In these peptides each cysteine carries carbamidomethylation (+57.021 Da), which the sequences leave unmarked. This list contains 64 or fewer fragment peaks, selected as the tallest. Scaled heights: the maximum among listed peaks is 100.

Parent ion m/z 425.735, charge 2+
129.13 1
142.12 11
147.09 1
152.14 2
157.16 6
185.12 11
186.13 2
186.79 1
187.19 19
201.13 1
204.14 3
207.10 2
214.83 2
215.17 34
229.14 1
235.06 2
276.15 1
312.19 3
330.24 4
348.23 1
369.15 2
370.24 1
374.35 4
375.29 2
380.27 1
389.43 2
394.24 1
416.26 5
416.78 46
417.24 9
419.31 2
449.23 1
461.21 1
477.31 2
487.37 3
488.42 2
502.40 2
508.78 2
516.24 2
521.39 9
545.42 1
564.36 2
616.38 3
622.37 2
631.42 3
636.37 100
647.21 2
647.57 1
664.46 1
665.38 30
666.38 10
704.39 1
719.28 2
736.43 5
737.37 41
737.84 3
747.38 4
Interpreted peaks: 204.14 y2 +GK, 374.35 y4 +GL, 521.39 y5 +F, 636.37 y6 +D, 737.37 y7 +T, 215.17 b2 +IT, 330.24 b3 +D, 312.19 b3-H2O, 187.19 a2 or y2-NH3, 416.78 precursor-H2O(2+)
Sequence: ITDFGLGK - almost certain, 99%
PTMs: none | Theoretical neutral mass: 849.4596 Da | Intensity explained: 63% | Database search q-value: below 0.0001 | From protein: Protein kinase domain-containing protein (AB1Y20_019018, A0AB34JT94) | Order taken from the database: G5-L6, G7-K8

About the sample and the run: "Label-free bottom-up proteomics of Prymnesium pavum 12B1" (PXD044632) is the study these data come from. Sample: Prymnesium parvum. Recorded for this sample: strain: 12B1; material: lyophilized cell pellet; extract: tryptic peptides (urea/SDS lysate). The proteins underwent trypsin digestion. Which instrument and fragmentation? Orbitrap Fusion and CID. Fragment tolerance: 0.5 m/z.